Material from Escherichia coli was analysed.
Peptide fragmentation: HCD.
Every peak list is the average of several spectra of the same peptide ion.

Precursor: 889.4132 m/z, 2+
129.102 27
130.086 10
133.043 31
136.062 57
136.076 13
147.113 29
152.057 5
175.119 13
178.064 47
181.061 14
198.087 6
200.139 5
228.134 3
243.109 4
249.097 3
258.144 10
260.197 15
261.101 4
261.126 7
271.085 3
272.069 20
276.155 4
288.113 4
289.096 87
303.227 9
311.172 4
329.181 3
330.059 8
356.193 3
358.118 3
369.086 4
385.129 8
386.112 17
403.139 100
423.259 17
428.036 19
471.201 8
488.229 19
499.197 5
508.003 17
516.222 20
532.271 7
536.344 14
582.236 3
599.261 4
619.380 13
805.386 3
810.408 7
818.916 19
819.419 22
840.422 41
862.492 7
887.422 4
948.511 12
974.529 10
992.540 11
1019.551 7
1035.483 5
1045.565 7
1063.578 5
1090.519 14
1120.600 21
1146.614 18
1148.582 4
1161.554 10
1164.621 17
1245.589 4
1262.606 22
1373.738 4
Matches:
- C[Carbamidomethyl]QNITAGTNTT[Phospho]LYLK	75%
- C[Carbamidomethyl]QNITAGTNT[Phospho]TLYLK	15%
- C[Carbamidomethyl]QNITAGT[Phospho]NTTLYLK	10%
Organism: Escherichia coli
What each peak is, assuming the first: {"129.102": "y1-H2O", "130.086": "y1-NH3", "133.043": "a1", "136.076": "imm(Y)", "147.113": "y1", "200.139": "NI-CO internal", "228.134": "NI internal", "243.109": "QN internal", "260.197": "y2", "261.101": "a2", "271.085": "b2-H2O", "272.069": "b2-NH3", "289.096": "b2", "311.172": "NIT-H2O internal", "329.181": "NIT internal", "356.193": "QNI internal", "385.129": "b3-H2O", "386.112": "b3-NH3", "403.139": "b3", "423.259": "y3", "488.229": "a4", "499.197": "b4-NH3", "516.222": "b4", "536.344": "y4", "599.261": "b5-H2O", "619.380": "y5-H3PO4", "840.422": "precursor-H3PO4++", "992.540": "y9-H3PO4", "1063.578": "y10-H3PO4", "1090.519": "y9", "1161.554": "y10", "1164.621": "y11-H3PO4", "1262.606": "y11"}